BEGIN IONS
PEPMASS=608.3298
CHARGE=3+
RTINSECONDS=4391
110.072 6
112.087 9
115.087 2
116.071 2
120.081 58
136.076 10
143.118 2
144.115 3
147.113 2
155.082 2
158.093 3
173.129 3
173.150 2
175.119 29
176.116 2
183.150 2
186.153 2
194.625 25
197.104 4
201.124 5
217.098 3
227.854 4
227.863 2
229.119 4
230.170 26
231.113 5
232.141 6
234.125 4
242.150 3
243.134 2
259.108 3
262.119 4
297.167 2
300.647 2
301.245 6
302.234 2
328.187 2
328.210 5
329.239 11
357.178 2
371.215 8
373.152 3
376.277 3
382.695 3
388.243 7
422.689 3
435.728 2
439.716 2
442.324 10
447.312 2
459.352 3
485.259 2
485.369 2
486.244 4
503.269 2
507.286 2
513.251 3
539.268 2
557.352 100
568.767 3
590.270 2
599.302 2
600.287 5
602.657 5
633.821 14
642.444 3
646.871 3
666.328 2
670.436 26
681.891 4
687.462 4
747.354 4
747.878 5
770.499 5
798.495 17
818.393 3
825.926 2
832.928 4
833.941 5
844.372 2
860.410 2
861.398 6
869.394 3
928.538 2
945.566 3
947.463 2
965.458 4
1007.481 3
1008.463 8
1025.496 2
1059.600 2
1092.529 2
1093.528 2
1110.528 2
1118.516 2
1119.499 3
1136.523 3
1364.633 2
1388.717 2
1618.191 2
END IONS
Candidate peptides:
1. [TMT6plex]-VLDIQFNFNDGRR	very high, 99%
Protein: LD07162p (vig, Q9V426); Position in protein: 363-375; Organism: Drosophila melanogaster; Neutral mass: 1821.968 Da
Fragment assignments: 557.352 -> b3, 120.081 -> Imm-F, 175.119 -> y1, 230.170 -> cleaved tag, 670.436 -> b4, 194.625 -> y3++, 798.495 -> b5, 633.821 -> y10++, 329.239 -> b1, 442.324 -> b2, 112.087 -> Imm-R-NH3, 371.215 -> y3-NH3, 1008.463 -> y8-NH3, 388.243 -> y3, 861.398 -> y7-NH3, 301.245 -> a1, 747.878 -> y12++, 770.499 -> a5, 201.124 -> LD-CO internal, 602.657 -> parent-NH3+++, 600.287 -> y5-NH3, 234.125 -> FN-CO internal, 747.354 -> y6-NH3, 262.119 -> FN internal, 229.119 -> LD internal, 486.244 -> y4-NH3, 945.566 -> b6, 1007.481 -> y8-H2O, 513.251 -> y8++, 382.695 -> y6++, 1136.523 -> y9-NH3, 568.767 -> y9-NH3++, 158.093 -> y1-NH3, 642.444 -> a4, 242.150 -> IQ internal, 599.302 -> y5-H2O, 439.716 -> y7++, 1025.496 -> y8, 485.259 -> y4-H2O, 1059.600 -> b7, 1364.633 -> y11-NH3, 503.269 -> y4, 300.647 -> y5-NH3++, 357.178 -> DIQ internal, 928.538 -> b6-NH3, 243.134 -> y4-H2O++, 860.410 -> y7-H2O

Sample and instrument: The sample was taken from Drosophila melanogaster. Conditions of this sample: extract: iPOND streptavidin pull-down of EdU-labelled nascent chromatin; multiplexed conditions: EdU pulse and thymidine chase replicates. Proteolytic enzyme: trypsin. Ion dissociation was performed by HCD.